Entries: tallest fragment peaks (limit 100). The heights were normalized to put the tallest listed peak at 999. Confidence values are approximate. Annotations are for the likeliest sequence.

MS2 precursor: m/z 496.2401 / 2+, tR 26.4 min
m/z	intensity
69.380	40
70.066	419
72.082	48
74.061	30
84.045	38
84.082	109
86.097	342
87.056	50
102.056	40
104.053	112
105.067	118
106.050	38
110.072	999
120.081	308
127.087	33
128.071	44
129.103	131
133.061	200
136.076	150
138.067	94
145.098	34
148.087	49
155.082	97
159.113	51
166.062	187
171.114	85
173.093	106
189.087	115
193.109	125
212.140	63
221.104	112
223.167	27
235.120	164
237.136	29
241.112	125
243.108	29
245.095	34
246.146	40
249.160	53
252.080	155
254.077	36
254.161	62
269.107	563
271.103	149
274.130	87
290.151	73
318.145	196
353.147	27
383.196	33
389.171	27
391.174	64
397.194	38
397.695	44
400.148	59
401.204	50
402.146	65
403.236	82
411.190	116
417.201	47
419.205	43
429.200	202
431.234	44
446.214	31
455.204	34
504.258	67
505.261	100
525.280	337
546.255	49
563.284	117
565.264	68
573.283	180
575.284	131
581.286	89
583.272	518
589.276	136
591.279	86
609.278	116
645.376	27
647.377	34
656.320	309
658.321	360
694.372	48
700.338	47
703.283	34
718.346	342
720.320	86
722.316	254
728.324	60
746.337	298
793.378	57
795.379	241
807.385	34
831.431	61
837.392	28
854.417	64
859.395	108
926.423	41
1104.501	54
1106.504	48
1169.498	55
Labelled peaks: 133.061 (y1) | 246.146 (y2) | 563.284 (y5) | 700.338 (y6) | 854.417 (y8) | 235.120 (b2) | 429.200 (b4) | 583.272 (b6) | 746.337 (b7) | 546.255 (y5-NH3) | 837.392 (y8-NH3) | 274.130 (b3-H2O) | 411.190 (b4-H2O) | 565.264 (b6-H2O) | 728.324 (b7-H2O) | 401.204 (a4) | 718.346 (a7) | 318.145 (int PGY) | 446.214 (int PGHPG) | 455.204 (int HPGY) | 609.278 (int PGHPGY) | 70.066 (imm(P)) | 86.097 (imm(L/I)) | 87.056 (imm(N)) | 110.072 (imm(H)) | 136.076 (imm(Y))
Ranking: {"HPGHPGYIN": 0.99}
Mods: none
Molecular formula: C45H62N14O12
Precursor error: -1.5 ppm
Cleavages seen: 7 of 8
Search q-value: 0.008
Observed mass: 990.466 Da

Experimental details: The sample derives from Homo sapiens. The sample: material: tooth enamel (archaeological remains). A protease was not used on the sample before the peptides were measured. Instrument of acquisition: Q Exactive.